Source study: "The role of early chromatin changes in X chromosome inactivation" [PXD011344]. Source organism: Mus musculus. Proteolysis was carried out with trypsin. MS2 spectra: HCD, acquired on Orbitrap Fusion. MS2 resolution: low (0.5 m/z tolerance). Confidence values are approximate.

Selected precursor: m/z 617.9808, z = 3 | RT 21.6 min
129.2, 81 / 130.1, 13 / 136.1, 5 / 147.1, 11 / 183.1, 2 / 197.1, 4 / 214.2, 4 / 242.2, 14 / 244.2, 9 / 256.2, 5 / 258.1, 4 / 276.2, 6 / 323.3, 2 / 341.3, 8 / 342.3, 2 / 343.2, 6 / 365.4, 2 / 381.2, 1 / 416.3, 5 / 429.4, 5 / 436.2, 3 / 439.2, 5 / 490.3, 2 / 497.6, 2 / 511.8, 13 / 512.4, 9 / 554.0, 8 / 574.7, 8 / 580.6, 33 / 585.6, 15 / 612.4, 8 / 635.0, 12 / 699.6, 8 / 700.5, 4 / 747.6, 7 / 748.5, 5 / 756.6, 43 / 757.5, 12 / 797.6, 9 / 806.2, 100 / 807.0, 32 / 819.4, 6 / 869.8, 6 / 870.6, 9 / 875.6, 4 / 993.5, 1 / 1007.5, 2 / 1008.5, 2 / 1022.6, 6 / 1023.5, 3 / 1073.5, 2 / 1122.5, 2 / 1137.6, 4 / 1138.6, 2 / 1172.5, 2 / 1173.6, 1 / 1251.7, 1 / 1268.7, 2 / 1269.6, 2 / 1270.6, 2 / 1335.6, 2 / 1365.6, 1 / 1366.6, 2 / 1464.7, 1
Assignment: LKVNEMDGERLQYEK
Conf.: 99%
Could also be: none found
Monoisotopic mass: 1850.9196 Da
Precursor error: +0.5 ppm
Bond coverage: 12 of 14
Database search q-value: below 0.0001
Protein: Liprin-beta-1 (Ppfibp1, Q8C8U0)
Location: 212-226
Measured neutral mass: 1850.921 Da
Identified fragments: 147.1 -> y1 +K | 276.2 -> y2 +E | 439.2 -> y3 +Y | 1022.6 -> y8 | 511.8 -> y8^2 | 1137.6 -> y9 +D | 635.0 -> y10^2 +M | 699.6 -> y11^2 +E | 756.6 -> y12^2 +N | 806.2 -> y13^2 +V | 580.6 -> y14^3 +K | 242.2 -> b2 +LK | 341.3 -> b3 +V | 1172.5 -> b10 | 429.4 -> b11^3 +L | 129.2 -> y1-H2O | 258.1 -> y2-H2O | 819.4 -> y6-NH3 | 747.6 -> y12-H2O^2 | 323.3 -> b3-H2O | 214.2 -> a2 | 574.7 -> y14-H2O^3 or y14-NH3^3 | 136.1 -> imm Y | 1023.5 -> y8 13C | 1138.6 -> y9 13C | 1173.6 -> b10 13C